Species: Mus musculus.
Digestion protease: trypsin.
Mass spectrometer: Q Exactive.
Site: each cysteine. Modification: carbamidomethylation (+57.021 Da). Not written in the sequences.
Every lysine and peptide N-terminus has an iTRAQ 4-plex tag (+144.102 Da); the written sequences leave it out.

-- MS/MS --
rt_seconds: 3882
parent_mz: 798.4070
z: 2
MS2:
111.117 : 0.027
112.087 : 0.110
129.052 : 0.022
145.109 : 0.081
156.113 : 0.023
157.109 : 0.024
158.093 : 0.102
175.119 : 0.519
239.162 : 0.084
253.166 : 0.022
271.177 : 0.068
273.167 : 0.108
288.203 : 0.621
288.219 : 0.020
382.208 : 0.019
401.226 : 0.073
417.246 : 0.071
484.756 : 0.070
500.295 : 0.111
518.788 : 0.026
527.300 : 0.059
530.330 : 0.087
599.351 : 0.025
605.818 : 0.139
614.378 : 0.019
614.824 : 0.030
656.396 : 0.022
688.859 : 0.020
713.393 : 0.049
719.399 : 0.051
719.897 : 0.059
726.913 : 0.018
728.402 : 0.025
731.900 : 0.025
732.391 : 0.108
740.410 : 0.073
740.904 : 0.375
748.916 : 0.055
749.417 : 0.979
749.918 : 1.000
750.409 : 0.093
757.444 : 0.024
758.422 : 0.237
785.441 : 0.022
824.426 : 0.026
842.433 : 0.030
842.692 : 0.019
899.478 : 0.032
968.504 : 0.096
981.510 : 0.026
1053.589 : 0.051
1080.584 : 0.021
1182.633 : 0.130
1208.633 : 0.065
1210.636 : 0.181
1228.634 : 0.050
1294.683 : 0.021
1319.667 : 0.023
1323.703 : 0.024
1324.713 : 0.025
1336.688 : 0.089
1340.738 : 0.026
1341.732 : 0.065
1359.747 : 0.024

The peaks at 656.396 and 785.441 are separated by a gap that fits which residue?
Measured gap 129.045 versus residue mass 129.043: a match to glutamate (E).

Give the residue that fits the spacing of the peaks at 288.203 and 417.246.
Spacing 129.043 -> glutamate (E), residue mass 129.043.

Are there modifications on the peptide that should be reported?
Yes, the peptide has phosphorylation on S7.

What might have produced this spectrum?
QQVRENS[Phospho]IELR (confidence 99%)

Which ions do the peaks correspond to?
| m/z | ion |
|---|---|
| 112.087 | imm R-NH3 |
| 145.109 | intact tag |
| 157.109 | y1-H2O |
| 158.093 | y1-NH3 |
| 175.119 | y1 |
| 271.177 | y2-NH3 |
| 273.167 | b1 |
| 288.203 | y2 |
| 401.226 | b2 |
| 417.246 | y3 |
| 484.756 | b7-H3PO4++ |
| 500.295 | b3 |
| 530.330 | y4 |
| 599.351 | y5-H3PO4 |
| 605.818 | b9-H3PO4++ |
| 656.396 | b4 |
| 713.393 | y6-H3PO4 |
| 749.417 | p-H3PO4++ |
| 749.918 | p-H3PO4++ isotope |
| 757.444 | a5 |
| 785.441 | b5 |
| 842.433 | y7-H3PO4 |
| 899.478 | b6 |
| 968.504 | b7-H3PO4 |
| 1210.636 | b9-H3PO4 |
| 1323.703 | b10-H3PO4 |
| 1324.713 | b10-H3PO4 isotope |

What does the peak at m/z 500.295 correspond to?
The identity of the m/z 500.295 peak is b3: the first 3 residues (QQV), charge 1+.

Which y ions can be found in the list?
y1, y2, y3 and y4.